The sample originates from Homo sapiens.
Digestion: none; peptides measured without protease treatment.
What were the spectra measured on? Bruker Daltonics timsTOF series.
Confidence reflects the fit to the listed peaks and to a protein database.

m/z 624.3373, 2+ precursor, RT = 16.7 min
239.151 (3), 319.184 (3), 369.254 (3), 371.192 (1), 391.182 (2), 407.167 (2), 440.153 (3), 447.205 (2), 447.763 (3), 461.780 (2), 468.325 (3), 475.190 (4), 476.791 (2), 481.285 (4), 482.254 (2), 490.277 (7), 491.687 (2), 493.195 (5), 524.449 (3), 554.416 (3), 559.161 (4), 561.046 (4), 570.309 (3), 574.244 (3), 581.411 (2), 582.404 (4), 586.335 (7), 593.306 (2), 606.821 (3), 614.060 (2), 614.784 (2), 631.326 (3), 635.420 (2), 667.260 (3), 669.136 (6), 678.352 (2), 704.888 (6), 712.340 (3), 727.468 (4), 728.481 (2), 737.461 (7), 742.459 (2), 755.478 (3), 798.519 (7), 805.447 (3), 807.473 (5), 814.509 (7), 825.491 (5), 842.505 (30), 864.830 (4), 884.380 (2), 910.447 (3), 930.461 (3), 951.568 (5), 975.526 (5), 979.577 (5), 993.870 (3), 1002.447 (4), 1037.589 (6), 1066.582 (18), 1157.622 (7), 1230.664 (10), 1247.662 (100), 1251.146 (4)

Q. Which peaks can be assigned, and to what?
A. 493.20 y4; 667.26 y6; 369.25 b3; 468.33 b4; 581.41 b5; 755.48 b7; 842.51 b8; 979.58 b9; 490.28 b9++; 1066.58 b10; 475.19 y4-H2O; 239.15 b2-NH3; 737.46 b7-H2O; 825.49 b8-NH3; 481.29 b9-H2O++; 727.47 a7; 814.51 a8; 951.57 a9; 1247.66 p; 728.48 a7 isotope

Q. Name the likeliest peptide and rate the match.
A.
* RVIVLSSSHSY - confident, 99%

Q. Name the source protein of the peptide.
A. Proteasome assembly chaperone 2 (PSMG2, Q969U7), residues 117 to 127.

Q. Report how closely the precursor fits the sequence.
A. The theoretical value, m/z 624.3408, yields a relative error of -5.6 ppm.

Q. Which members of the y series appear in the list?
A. y4 and y6.